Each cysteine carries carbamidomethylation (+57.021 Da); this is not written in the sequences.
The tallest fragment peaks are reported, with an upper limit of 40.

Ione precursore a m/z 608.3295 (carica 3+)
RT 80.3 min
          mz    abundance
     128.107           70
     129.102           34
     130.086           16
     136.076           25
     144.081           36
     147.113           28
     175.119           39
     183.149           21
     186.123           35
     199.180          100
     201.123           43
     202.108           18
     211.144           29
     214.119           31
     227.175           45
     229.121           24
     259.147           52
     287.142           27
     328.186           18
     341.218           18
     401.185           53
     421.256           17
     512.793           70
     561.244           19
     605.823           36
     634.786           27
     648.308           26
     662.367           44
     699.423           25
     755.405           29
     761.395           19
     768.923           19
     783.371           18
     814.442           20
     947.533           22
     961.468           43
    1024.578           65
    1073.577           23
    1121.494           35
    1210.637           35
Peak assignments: a1 at 128.107; y1-18 at 129.102; y1-17 at 130.086; y1 at 147.113; internal PI-28 at 183.149; internal NV-28 at 186.123; internal PI at 211.144; internal NV at 214.119; a2 at 259.147; b2 at 287.142; b3 at 401.185; y9^2 at 512.793; y11^2 at 605.823; y12^2 at 662.367; y14^2 at 768.923; y7 at 814.442; y9 at 1024.578; y11 at 1210.637
Leading candidate: [Acetyl]-IMNVIGEPIDERGPIK
P(correct): 80%

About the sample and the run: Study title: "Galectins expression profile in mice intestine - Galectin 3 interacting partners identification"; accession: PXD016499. organism=Mus musculus. Sample conditions: strain: C57BL/6; material: jejunum enterocytes. For digestion, trypsin was used. The method of fragmentation was HCD.